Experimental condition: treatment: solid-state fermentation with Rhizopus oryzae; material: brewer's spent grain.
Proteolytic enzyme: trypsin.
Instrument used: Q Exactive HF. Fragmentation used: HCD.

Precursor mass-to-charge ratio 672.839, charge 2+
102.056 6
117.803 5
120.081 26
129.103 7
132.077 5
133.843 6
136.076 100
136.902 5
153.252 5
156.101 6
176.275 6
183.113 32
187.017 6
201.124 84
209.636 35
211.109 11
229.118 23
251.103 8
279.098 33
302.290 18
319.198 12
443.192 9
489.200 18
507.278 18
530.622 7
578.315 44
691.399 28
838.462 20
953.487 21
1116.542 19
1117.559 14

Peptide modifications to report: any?
Negative.

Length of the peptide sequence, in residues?
The peptide has 12 residues.

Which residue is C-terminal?
K = lysine.

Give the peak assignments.
| m/z | ion |
|---|---|
| 319.198 | y3 |
| 507.278 | y5 |
| 578.315 | y6 |
| 691.399 | y7 |
| 838.462 | y8 |
| 953.487 | y9 |
| 1116.542 | y10 |
| 229.118 | b2 |
| 129.103 | y1-18 |
| 211.109 | b2-18 |
| 489.200 | b4-18 |
| 102.056 | a1 |
| 201.124 | a2 |
| 251.103 | internal YD-28 |
| 279.098 | internal YD |
| 120.081 | immonium F |
| 136.076 | immonium Y |

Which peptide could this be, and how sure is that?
{"EVYDFLATSTAK": "confident"}

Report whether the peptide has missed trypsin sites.
Zero.

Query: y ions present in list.
y3, y5, y6, y7, y8, y9 and y10.

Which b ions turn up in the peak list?
b2.

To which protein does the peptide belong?
Aconitate hydratase, mitochondrial (G6F64_003495, A0A9P6XEL1, Rhizopus oryzae), residues 145 to 156; number of other genes with the same peptide: 1.